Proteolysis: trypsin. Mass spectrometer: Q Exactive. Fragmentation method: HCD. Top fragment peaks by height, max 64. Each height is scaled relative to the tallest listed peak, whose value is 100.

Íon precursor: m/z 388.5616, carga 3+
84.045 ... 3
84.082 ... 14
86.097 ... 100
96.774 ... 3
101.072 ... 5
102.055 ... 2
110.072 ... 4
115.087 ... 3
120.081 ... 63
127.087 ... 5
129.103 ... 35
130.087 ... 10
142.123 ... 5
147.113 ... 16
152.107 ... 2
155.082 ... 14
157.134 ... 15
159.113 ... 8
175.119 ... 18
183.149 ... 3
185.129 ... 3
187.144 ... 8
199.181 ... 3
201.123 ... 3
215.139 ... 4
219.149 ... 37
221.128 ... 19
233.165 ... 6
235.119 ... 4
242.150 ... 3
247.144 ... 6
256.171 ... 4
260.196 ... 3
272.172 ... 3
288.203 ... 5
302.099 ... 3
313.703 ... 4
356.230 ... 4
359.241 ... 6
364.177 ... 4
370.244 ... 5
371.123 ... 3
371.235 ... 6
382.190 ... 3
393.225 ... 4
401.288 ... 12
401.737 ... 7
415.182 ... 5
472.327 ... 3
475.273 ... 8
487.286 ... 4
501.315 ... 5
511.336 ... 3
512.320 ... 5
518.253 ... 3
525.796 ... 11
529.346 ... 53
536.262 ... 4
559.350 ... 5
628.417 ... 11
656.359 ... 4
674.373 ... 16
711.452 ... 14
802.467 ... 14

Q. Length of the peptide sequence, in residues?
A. Length: 10 residues.

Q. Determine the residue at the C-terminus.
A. K, lysine.

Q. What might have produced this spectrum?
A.
- LTFKDGELIK, near certain

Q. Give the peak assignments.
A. 84.045 = Imm-E-H2O | 84.082 = Imm-K-NH3 | 86.097 = Imm-L/I | 102.055 = Imm-E | 120.081 = Imm-F | 129.103 = y1-H2O | 130.087 = y1-NH3 | 147.113 = y1 | 187.144 = y3++ | 215.139 = b2 | 260.196 = y2 | 302.099 = int DGE | 393.225 = y7-NH3++ | 401.737 = y7++ | 415.182 = int DGEL | 475.273 = y8++ | 525.796 = y9++ | 559.350 = y5 | 656.359 = y6-H2O | 674.373 = y6 | 802.467 = y7

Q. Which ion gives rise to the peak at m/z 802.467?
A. The annotation at m/z 802.467 is y7, which stands for the last 7 residues (KDGELIK), charge 1+.

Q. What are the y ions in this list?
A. y1, y2, y3, y5, y6, y7, y8 and y9.

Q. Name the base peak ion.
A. The peak at m/z 86.097 is the ion Imm-L/I, which here means the immonium ion of leucine or isoleucine.

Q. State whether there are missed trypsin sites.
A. Total missed: 1 (after K4).